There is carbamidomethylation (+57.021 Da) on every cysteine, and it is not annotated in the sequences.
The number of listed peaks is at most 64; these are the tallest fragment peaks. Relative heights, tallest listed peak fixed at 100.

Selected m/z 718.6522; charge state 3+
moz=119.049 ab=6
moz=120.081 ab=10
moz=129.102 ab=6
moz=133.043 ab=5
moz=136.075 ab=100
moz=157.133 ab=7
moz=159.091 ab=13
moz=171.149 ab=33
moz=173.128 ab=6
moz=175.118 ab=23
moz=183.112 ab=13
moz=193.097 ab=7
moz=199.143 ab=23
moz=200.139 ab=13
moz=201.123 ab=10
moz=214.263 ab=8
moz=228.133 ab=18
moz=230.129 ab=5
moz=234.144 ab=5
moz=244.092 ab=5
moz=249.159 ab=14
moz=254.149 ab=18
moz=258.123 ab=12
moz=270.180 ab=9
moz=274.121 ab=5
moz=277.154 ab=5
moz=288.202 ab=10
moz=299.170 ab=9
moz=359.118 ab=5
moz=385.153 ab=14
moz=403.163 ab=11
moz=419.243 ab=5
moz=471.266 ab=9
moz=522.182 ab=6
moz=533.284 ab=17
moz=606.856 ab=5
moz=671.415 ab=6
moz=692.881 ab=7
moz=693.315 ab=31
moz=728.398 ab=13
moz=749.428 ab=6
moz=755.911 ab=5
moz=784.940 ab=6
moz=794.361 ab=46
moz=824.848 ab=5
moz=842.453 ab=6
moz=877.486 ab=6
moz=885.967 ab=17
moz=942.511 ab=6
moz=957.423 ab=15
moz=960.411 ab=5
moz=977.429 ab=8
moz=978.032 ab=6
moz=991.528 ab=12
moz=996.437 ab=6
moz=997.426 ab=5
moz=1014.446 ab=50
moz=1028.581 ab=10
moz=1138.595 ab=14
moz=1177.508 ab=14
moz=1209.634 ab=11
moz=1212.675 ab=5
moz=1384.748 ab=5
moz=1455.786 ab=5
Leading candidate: VVAWYDNEYGYTCNMLR
Confidence: high, 99%
Modified residues: only the fixed ones
Molecular formula: C96H136N24O29S2
Monoisotopic mass: 2152.9346 Da
Explained intensity: 57%
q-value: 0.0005
Precursor neutral mass: 2152.935 Da
Order taken from the database: W4-E8
Matched peaks: immonium Y (136.075), y8 (1014.446), y6 (794.361), a2 (171.149), y5 (693.315), y1 (175.118), b2 (199.143), y4 (533.284), y7 (957.423), y9 (1177.508), immonium W (159.091), int. AW (258.123), y2 (288.202), b3 (270.180), b8 (977.429), y8-H2O (996.437), int. YDNE (522.182), int. AW-CO (230.129), int. NE (244.092), y3 (419.243), b8-NH3 (960.411), y8-NH3 (997.426), immonium C(cam) (133.043), int. DNE (359.118)

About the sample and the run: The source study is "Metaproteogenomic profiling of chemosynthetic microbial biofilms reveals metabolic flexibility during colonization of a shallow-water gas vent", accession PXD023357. Experimental condition: organism: microbial mat metagenome (Epsilon- and Gammaproteobacteria); material: filamentous microbial biofilm; setting: shallow-water marine gas vent, about 3 m depth; extract: total protein, Laemmli buffer and urea, in-gel trypsin digest; method: label-free nanoLC-MS/MS, C18, Q Exactive HF, data-dependent acquisition. Proteolysis: trypsin.